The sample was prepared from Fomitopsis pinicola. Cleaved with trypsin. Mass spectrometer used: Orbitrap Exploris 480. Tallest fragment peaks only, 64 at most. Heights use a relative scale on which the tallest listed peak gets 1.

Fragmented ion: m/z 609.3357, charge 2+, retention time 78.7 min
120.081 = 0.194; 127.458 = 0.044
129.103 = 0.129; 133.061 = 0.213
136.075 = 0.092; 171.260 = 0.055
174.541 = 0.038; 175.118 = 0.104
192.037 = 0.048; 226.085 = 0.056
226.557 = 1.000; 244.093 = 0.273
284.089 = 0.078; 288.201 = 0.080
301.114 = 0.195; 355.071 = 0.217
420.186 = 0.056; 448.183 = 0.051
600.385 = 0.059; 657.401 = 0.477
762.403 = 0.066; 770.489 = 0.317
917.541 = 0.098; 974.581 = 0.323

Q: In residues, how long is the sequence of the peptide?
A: 11 residues long.

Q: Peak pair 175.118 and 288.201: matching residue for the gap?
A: A residue mass of 113.084, that of leucine or isoleucine (L/I), matches the observed gap of 113.083.

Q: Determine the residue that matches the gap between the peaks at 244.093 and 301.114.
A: The spacing comes out at 57.021. That corresponds to glycine (G), residue mass 57.021.

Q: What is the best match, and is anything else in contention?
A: DQGFLGVVNIR (99%)

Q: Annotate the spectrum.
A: 120.081: immonium F | 175.118: y1 | 226.085: b2-H2O | 244.093: b2 | 284.089: b3-NH3 | 288.201: y2 | 301.114: b3 | 420.186: a4 | 448.183: b4 | 600.385: y5 | 657.401: y6 | 770.489: y7 | 917.541: y8 | 974.581: y9